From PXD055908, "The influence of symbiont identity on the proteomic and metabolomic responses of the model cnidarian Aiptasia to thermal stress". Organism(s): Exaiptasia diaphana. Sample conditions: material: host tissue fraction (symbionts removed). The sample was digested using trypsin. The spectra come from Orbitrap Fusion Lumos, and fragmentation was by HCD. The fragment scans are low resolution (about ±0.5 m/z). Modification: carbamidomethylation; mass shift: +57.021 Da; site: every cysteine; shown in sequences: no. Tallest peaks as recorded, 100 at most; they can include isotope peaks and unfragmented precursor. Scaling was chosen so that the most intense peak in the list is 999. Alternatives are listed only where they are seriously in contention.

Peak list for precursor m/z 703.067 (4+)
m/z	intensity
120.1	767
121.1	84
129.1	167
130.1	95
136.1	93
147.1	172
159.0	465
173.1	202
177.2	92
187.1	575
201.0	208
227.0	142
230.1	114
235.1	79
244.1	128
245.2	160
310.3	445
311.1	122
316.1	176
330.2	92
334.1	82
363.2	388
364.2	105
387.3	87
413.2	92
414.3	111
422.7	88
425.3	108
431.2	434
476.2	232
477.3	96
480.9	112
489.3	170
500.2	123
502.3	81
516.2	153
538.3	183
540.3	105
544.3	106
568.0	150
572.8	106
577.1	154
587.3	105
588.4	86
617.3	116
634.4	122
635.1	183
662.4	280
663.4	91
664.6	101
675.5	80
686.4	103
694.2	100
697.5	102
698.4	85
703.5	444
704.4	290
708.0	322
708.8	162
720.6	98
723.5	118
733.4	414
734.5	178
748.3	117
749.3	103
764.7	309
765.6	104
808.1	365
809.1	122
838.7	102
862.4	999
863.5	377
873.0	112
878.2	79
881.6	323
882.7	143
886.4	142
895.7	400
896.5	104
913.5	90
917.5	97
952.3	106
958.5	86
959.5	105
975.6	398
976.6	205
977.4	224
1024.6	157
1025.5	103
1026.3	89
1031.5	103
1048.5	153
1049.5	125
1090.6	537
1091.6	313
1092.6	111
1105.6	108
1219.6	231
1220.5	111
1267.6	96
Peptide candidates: {"DKM[+15.9949]DEINDAFSLFDQEGDGKLDYK": "99%"}
Mods: oxidation on M3 | Calculated monoisotopic mass: 2808.2436 Da | Bonds covered: 18 of 23 | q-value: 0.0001 | Order not shown by the fragments: D1-K2, M3-I6, G19-K20
Fragment ions: 147.1 y1; 310.3 y2; 425.3 y3; 538.3 y4; 723.5 y6; 838.7 y7; 895.7 y8; 1024.6 y9; 577.1 y10(2+); 1267.6 y11; 708.0 y12(2+); 764.7 y13(2+); 808.1 y14(2+); 881.6 y15(2+); 244.1 b2; 748.3 b6; 862.4 b7; 977.4 b8; 1048.5 b9; 129.1 y1-H2O; 617.3 b5-H2O; 959.5 b8-H2O; 363.2 a3; 489.3 b8(2+) or b4-NH3; 1031.5 y18(2+) or b9-NH3; 120.1 Imm-F; 136.1 Imm-Y; 863.5 b7 iso1; 896.5 y8 iso1; 1025.5 y9 iso1; 1049.5 b9 iso1